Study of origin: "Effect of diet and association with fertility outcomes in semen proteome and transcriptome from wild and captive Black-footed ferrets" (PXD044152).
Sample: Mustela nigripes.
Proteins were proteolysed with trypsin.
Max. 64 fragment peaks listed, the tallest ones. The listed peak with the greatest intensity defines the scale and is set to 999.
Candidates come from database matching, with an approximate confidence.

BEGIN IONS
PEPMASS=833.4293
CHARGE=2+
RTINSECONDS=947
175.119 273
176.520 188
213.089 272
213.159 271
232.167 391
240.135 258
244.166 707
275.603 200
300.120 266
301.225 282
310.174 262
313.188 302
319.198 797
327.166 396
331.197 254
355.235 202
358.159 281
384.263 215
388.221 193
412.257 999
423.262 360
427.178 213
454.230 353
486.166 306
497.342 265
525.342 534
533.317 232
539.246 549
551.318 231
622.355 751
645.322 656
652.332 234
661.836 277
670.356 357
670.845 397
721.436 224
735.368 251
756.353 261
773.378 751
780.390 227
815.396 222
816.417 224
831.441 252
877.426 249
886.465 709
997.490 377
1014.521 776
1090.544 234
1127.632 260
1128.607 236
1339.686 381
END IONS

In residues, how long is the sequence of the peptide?
15 amino acid residues.

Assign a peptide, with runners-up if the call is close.
[Gln->pyro-Glu]-QKSPDLQIQGQESPK, 99%

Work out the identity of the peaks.
213.089 internal-PD; 240.135 b2; 244.166 y2; 300.120 internal-SPD; 313.188 y3-H2O; 327.166 b3; 331.197 y3; 355.235 internal-LQI; 454.230 internal-PDLQ; 539.246 b5; 645.322 y6; 652.332 b6; 661.836 y12-NH3^2+; 756.353 y7-NH3; 773.378 y7; 780.390 b7; 886.465 y8; 997.490 y9-NH3; 1014.521 y9; 1339.686 y12

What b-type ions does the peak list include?
b2, b3, b5, b6 and b7.

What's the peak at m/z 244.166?
The identity of the m/z 244.166 peak is y2: the last 2 residues (PK), charge 1+.

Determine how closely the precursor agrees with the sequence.
From the calculated m/z, 833.4258, an error of +4.2 ppm follows.